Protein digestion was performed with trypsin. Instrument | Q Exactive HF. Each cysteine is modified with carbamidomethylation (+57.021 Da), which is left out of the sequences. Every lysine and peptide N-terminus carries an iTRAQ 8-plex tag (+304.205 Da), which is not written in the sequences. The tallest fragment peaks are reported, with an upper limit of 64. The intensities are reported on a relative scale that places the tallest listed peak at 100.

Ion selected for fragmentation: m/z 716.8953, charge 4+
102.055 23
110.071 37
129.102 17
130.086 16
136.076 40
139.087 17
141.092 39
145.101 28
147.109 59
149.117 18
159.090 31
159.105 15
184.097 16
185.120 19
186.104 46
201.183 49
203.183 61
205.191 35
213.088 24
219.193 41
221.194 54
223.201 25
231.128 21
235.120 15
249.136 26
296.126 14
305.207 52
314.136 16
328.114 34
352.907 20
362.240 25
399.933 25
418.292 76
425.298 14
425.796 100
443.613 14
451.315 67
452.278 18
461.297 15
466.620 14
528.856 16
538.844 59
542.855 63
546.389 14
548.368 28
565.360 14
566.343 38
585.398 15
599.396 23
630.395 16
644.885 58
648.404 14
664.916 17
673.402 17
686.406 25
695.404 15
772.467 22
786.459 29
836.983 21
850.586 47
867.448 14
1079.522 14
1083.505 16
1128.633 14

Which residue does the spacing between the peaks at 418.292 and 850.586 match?
That is a gap of 432.294, so it matches lysine (K) with an iTRAQ 8-plex tag (residue mass 432.300).

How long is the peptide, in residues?
Peptide length = 16 residues.

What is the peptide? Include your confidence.
1) IKPHLMSQELPDDWDK, probability 99%

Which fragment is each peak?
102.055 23 immonium E
110.071 37 immonium H
129.102 17 ?
130.086 16 ?
136.076 40 ?
139.087 17 ?
141.092 39 ?
145.101 28 ?
147.109 59 ?
149.117 18 ?
159.090 31 immonium W
159.105 15 ?
184.097 16 ?
185.120 19 ?
186.104 46 ?
201.183 49 ?
203.183 61 ?
205.191 35 ?
213.088 24 ?
219.193 41 ?
221.194 54 ?
223.201 25 ?
231.128 21 ?
235.120 15 ?
249.136 26 ?
296.126 14 ?
305.207 52 ?
314.136 16 ?
328.114 34 int PDD
352.907 20 ?
362.240 25 b4³⁺
399.933 25 b5³⁺
418.292 76 b1
425.298 14 ?
425.796 100 b2²⁺
443.613 14 b6³⁺
451.315 67 y1
452.278 18 ?
461.297 15 ?
466.620 14 ?
528.856 16 ?
538.844 59 ?
542.855 63 b4²⁺
546.389 14 ?
548.368 28 ?
565.360 14 ?
566.343 38 y2
585.398 15 ?
599.396 23 b5²⁺
630.395 16 ?
644.885 58 ?
648.404 14 ?
664.916 17 b6²⁺
673.402 17 ?
686.406 25 ?
695.404 15 ?
772.467 22 b8²⁺
786.459 29 ?
836.983 21 b9²⁺
850.586 47 b2
867.448 14 y4
1079.522 14 y6
1083.505 16 ?
1128.633 14 ?

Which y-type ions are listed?
y1, y2, y4 and y6.

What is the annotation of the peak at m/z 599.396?
The ion observed at m/z 599.396 is b5²⁺. It represents the first 5 residues (IKPHL), charge 2+.